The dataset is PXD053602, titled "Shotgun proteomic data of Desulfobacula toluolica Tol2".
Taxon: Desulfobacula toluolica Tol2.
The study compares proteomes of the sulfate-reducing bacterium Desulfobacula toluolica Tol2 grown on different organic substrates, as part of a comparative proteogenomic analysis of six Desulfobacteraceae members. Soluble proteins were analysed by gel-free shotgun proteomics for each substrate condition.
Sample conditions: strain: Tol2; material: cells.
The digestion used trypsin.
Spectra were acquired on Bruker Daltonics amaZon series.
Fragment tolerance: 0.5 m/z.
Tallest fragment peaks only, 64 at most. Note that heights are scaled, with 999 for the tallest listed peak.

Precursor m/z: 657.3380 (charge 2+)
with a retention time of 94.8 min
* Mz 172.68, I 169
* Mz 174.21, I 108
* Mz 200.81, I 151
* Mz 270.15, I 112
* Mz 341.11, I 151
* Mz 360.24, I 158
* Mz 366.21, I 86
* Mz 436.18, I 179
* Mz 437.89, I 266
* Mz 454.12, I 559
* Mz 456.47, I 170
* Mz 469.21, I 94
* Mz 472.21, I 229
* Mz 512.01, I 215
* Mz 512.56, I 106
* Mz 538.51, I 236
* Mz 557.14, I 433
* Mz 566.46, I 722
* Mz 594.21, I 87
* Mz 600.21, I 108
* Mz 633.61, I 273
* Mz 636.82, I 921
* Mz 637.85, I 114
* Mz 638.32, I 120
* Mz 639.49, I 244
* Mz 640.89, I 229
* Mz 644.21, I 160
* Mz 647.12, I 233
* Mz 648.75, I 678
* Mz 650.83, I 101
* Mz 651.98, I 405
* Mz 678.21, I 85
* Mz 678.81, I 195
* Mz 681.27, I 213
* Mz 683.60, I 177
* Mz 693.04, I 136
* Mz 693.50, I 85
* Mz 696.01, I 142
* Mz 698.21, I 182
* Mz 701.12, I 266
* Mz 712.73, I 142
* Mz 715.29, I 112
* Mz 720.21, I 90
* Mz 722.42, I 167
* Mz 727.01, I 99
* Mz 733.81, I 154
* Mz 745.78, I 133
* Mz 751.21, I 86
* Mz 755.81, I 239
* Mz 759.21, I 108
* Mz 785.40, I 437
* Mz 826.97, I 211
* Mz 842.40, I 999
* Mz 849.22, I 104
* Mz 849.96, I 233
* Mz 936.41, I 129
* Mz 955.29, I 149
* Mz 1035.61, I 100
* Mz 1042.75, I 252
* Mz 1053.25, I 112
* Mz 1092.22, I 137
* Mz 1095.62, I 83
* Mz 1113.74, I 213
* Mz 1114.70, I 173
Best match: TVASLGFDYVGGK, very strong
Formula: C60H92N14O19; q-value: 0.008
Matched peaks:
* Mz 172.68, I 169, ion ?
* Mz 174.21, I 108, ion ?
* Mz 200.81, I 151, ion ?
* Mz 270.15, I 112, ion ?
* Mz 341.11, I 151, ion b4-H2O
* Mz 360.24, I 158, ion y4
* Mz 366.21, I 86, ion ?
* Mz 436.18, I 179, ion ?
* Mz 437.89, I 266, ion ?
* Mz 454.12, I 559, ion b5-H2O
* Mz 456.47, I 170, ion ?
* Mz 469.21, I 94, ion ?
* Mz 472.21, I 229, ion b5
* Mz 512.01, I 215, ion ?
* Mz 512.56, I 106, ion ?
* Mz 538.51, I 236, ion ?
* Mz 557.14, I 433, ion y11(2+)
* Mz 566.46, I 722, ion ?
* Mz 594.21, I 87, ion ?
* Mz 600.21, I 108, ion ?
* Mz 633.61, I 273, ion ?
* Mz 636.82, I 921, ion ?
* Mz 637.85, I 114, ion ?
* Mz 638.32, I 120, ion y6
* Mz 639.49, I 244, ion ?
* Mz 640.89, I 229, ion ?
* Mz 644.21, I 160, ion ?
* Mz 647.12, I 233, ion ?
* Mz 648.75, I 678, ion parent-H2O(2+)
* Mz 650.83, I 101, ion ?
* Mz 651.98, I 405, ion ?
* Mz 678.21, I 85, ion ?
* Mz 678.81, I 195, ion ?
* Mz 681.27, I 213, ion ?
* Mz 683.60, I 177, ion ?
* Mz 693.04, I 136, ion ?
* Mz 693.50, I 85, ion ?
* Mz 696.01, I 142, ion ?
* Mz 698.21, I 182, ion ?
* Mz 701.12, I 266, ion ?
* Mz 712.73, I 142, ion ?
* Mz 715.29, I 112, ion ?
* Mz 720.21, I 90, ion ?
* Mz 722.42, I 167, ion ?
* Mz 727.01, I 99, ion ?
* Mz 733.81, I 154, ion ?
* Mz 745.78, I 133, ion ?
* Mz 751.21, I 86, ion ?
* Mz 755.81, I 239, ion ?
* Mz 759.21, I 108, ion ?
* Mz 785.40, I 437, ion y7
* Mz 826.97, I 211, ion ?
* Mz 842.40, I 999, ion y8
* Mz 849.22, I 104, ion ?
* Mz 849.96, I 233, ion ?
* Mz 936.41, I 129, ion b9-H2O
* Mz 955.29, I 149, ion ?
* Mz 1035.61, I 100, ion b10-H2O
* Mz 1042.75, I 252, ion ?
* Mz 1053.25, I 112, ion ?
* Mz 1092.22, I 137, ion ?
* Mz 1095.62, I 83, ion ?
* Mz 1113.74, I 213, ion y11
* Mz 1114.70, I 173, ion y11 13C